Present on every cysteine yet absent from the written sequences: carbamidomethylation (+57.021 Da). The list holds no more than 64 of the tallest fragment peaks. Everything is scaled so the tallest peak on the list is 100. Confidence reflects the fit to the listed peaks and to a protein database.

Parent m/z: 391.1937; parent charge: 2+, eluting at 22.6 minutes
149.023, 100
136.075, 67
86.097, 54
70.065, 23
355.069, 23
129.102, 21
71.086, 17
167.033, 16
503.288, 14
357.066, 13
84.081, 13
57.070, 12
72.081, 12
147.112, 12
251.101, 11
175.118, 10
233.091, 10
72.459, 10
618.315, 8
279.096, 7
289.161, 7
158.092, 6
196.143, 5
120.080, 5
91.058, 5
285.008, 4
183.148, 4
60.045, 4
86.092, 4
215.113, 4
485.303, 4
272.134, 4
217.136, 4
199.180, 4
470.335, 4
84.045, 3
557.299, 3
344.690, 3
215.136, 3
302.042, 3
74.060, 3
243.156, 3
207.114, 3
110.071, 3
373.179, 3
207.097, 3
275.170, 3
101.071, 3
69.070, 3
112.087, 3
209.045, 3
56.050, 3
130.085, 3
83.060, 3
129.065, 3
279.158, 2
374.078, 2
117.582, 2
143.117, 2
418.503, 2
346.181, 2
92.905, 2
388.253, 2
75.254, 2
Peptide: YDITGGR (almost certain)
Modifications: none
Chemical formula: C33H52N10O12
From protein: Proteasome subunit beta (prcB, A0A0K2GG69)
Organism: Nitrospira moscoviensis
Observed mass: 780.373 Da
Matched peaks:
imm(T)	74.060
imm(L/I)	86.097
imm(R-17)	112.087
imm(Y)	136.075
y1-17	158.092
y1	175.118
y2-17	215.113
a2	251.101
y3-17	272.134
b2	279.096
y3	289.161
y4-17	373.179
y5	503.288
y6	618.315

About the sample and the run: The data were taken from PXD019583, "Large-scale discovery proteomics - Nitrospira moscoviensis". Material from Nitrospira moscoviensis was analysed. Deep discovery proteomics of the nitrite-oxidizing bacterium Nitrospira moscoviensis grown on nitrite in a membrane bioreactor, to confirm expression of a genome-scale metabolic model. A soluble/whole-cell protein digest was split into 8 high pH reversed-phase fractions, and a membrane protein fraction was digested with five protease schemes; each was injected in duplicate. Peptides were produced with trypsin as the protease. Measured on Q Exactive.